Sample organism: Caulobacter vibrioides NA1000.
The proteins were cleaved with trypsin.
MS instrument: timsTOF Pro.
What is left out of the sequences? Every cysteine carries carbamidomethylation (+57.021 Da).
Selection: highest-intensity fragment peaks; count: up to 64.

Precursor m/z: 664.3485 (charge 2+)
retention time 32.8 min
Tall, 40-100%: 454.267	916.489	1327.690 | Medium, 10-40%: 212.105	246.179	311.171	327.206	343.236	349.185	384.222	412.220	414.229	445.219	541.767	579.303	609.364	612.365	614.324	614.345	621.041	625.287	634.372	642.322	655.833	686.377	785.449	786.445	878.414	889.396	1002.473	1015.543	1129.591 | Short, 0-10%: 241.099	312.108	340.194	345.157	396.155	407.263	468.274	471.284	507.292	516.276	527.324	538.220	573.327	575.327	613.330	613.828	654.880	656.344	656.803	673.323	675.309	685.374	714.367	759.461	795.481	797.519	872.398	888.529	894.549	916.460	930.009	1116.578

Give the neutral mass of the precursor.
The m/z less the proton mass (1.00728), all multiplied by 2, is 1326.682 Da.

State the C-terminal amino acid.
Lysine (K).

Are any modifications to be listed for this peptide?
No.

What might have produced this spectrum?
1) TPNVMVVDEPVK (0.99)

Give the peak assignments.
y2 at 246.179, internal-PNV at 311.171, y3 at 343.236, internal-NVM at 345.157, y7-H2O++ at 384.222, b4 at 412.220, y4-H2O at 454.267, y11++ at 613.828, y11++ M+1 at 614.324, b6 at 642.322, precursor-NH3++ at 655.833, y6 at 686.377, y7 at 785.449, y8 at 916.489, y9 at 1015.543, y10 at 1129.591, precursor at 1327.690

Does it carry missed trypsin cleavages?
No missed cleavages.

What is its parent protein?
Multimodular transpeptidase-transglycosylase PbpX (pbpX, A0A0H3C6C5), residues 382 to 393.

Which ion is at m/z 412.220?
At m/z 412.220: b4, corresponding to the first 4 residues (TPNV), charge 1+.